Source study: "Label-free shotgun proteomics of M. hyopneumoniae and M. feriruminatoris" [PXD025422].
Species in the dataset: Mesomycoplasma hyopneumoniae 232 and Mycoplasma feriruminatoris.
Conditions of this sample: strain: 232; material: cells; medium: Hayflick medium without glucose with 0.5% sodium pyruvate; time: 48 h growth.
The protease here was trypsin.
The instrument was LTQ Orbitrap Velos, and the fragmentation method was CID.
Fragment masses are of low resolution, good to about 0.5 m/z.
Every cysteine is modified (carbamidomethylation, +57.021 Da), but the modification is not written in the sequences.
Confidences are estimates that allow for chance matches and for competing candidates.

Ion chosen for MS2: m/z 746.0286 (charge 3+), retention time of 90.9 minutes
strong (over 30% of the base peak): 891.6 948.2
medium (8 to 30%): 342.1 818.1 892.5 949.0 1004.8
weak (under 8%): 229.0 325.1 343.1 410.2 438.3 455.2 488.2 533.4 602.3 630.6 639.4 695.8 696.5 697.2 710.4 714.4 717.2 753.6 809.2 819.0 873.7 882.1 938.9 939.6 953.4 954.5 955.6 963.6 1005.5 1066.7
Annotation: y9 (954.5), y11²⁺ (639.4), y12²⁺ (695.8), y13²⁺ (753.6), y14²⁺ (818.1), y15²⁺ (891.6), y16²⁺ (948.2), y17²⁺ (1004.8), b2 (229.0), b3 (342.1), y9 iso1 (955.6)
Candidate peptides: {"NNILFEDLCYGNHLESLGK": 0.99}
Elemental formula: C98H150N26O32S
Calculated monoisotopic mass: 2235.0630 Da
Precursor error: +0.4 ppm
Matched intensity: 75%
Bond coverage: 8 of 18
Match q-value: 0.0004
Protein match: Threonine--tRNA ligase (thrS, Q5ZZU9)
Residues: 112-130
Organism: Mesomycoplasma hyopneumoniae
Precursor neutral mass: 2235.064 Da
Order not fixed by the main ion series: C9-Y10, G11-K19